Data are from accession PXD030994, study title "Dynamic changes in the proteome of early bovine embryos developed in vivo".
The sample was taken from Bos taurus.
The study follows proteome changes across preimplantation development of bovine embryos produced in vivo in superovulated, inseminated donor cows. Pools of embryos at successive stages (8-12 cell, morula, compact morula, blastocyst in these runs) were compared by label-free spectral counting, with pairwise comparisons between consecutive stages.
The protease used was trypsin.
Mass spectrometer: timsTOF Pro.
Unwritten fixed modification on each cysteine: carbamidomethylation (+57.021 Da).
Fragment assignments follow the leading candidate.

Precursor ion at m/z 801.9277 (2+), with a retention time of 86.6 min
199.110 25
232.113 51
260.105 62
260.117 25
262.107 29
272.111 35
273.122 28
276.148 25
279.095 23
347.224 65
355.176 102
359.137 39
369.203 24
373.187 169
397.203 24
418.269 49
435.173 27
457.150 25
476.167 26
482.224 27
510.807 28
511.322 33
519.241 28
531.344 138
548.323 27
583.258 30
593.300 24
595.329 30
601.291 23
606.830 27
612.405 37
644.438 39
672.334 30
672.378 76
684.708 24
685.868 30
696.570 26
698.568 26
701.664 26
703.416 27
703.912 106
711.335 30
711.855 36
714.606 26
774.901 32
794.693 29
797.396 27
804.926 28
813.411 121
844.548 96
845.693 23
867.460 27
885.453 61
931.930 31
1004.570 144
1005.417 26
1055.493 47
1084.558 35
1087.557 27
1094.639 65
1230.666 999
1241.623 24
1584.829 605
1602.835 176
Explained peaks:
232.113 a2+
260.105 b2+
347.224 y3+
355.176 b3-H2O+
373.187 b3+
418.269 y4+
531.344 y5+
606.830 y11-H2O++
644.438 y6+
672.378 y12++
844.548 y8+
1004.570 y9+
1055.493 b9-NH3+
1230.666 y11+
Possible peptides: {"QMLPECSLLLALSK": 0.99}
Mods: only the fixed ones
Formula: C70H123N17O21S2
Error: -7.0 ppm
Matched intensity: 47%
Bonds covered: 8 of 13
Source protein: NACHT, LRR and PYD domains-containing protein 9 (NLRP9, Q288C4)
Organism: Bos taurus
Stretches of unproven order: Q1-M2, P4-E5, S7-L8, L12-K14